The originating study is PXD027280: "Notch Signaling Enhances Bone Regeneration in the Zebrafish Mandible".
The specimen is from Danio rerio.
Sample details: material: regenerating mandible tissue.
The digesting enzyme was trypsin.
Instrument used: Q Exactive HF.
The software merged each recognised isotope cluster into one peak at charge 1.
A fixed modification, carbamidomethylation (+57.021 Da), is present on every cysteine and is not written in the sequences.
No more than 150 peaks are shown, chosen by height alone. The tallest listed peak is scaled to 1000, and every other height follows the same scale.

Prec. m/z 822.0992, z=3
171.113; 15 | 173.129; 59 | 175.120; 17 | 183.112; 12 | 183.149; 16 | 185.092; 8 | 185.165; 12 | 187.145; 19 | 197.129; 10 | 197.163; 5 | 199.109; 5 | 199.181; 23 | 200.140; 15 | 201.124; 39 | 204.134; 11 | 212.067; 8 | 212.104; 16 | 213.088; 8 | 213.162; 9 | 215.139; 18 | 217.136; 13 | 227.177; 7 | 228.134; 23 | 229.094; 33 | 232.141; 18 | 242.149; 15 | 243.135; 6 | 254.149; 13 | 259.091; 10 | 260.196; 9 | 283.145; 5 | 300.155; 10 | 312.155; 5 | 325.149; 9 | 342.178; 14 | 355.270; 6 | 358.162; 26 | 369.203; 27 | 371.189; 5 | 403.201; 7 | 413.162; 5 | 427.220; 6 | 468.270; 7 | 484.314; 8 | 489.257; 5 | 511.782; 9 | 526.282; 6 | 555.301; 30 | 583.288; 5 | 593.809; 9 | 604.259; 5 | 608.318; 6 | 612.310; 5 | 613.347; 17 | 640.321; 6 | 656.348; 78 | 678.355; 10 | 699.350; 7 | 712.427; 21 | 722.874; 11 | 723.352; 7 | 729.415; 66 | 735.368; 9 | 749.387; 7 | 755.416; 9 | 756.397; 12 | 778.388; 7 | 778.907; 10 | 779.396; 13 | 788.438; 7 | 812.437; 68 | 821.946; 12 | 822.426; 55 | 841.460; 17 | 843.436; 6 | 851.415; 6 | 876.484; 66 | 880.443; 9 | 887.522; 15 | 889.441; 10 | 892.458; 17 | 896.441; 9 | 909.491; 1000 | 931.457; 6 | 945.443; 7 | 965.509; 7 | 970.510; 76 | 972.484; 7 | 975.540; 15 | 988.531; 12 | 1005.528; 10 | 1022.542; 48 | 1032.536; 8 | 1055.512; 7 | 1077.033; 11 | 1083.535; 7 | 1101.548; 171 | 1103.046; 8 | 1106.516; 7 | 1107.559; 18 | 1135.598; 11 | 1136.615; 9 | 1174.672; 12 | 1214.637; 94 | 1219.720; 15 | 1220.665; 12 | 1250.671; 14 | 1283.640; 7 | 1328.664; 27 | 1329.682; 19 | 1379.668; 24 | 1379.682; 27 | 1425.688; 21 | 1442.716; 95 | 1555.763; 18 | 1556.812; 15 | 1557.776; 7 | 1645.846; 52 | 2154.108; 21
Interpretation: KLIEEVEEMLNNLPGVTSVHGR
Confidence in the match: 0.99
Next best: none
Molecular formula: C106H178N30O35S | Error: -1.4 ppm | Protein match: 26S proteasome non-ATPase regulatory subunit 13 (psmd13, Q7ZU69) | Position in protein: 135-156
Fragment ions: y1 +R 175.12, y2 +G 232.14, y3 +H 369.20, y4 +V 468.27, y5 +S 555.30, y6 +T 656.35, y7 +V 755.42, y8 +G 812.44, y9 +P 909.49, y10(2+) +L 511.78, y12 +NN 1250.67, y19(2+) 1055.51, b3 +KLI 355.27, b4 +E 484.31, b5 +E 613.35, b6 +V 712.43, b7 +E 841.46, b8 +E 970.51, b9 +M 1101.55, b10 +L 1214.64, b11 +N 1328.66, b12 +N 1442.72, y9-NH3 892.46, y20-H2O(2+) 1103.05, b9-H2O 1083.54, b12-NH3 1425.69, int. VT-CO 173.13, int. VT-H2O 183.11, int. LI-CO 199.18, int. LN-CO 200.14, int. VT 201.12, int. IE-CO 215.14, int. LI 227.18, int. LN 228.13, int. NN 229.09, int. IE 243.14, int. PGV 254.15, int. EE 259.09, int. LNN 342.18, int. EEV 358.16